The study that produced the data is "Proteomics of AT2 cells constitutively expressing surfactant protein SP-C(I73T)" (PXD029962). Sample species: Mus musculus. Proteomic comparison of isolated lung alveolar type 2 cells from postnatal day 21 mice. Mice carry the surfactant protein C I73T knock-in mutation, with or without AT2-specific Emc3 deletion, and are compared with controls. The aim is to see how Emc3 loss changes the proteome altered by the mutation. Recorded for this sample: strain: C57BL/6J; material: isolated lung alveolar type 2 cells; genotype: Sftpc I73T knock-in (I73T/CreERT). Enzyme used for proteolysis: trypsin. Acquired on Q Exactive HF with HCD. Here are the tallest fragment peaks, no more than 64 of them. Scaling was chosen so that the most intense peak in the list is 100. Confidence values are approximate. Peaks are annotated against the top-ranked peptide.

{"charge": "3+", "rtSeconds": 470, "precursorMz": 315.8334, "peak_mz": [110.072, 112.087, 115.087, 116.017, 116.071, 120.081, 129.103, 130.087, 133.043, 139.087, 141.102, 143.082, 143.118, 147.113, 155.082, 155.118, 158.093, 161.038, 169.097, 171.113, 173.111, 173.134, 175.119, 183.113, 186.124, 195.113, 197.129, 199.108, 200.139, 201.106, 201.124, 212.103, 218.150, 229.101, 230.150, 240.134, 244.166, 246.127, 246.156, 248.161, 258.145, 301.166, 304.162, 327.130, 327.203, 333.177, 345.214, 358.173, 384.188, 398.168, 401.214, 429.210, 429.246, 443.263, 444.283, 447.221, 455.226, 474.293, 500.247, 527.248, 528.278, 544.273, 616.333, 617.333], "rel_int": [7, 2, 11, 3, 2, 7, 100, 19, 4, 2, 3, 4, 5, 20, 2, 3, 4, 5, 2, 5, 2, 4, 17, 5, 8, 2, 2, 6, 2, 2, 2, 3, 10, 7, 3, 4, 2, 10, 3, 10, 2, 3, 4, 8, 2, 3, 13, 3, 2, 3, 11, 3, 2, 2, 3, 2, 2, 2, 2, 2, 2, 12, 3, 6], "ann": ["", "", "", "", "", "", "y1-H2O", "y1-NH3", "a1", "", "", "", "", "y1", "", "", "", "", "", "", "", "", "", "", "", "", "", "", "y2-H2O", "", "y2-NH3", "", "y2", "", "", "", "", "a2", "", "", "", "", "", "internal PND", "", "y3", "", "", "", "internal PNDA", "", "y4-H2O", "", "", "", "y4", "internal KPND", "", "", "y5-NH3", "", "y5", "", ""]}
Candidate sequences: {"C[Carbamidomethyl]IKPNDAK": "confident"}
Elemental formula: C39H68N12O13S
Theoretical neutral mass: 944.4750 Da
Backbone bonds with an ion: 5 of 7
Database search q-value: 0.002
Species: Mus musculus
Observed mass: 944.478 Da
Order not fixed by the main ion series: C1-K3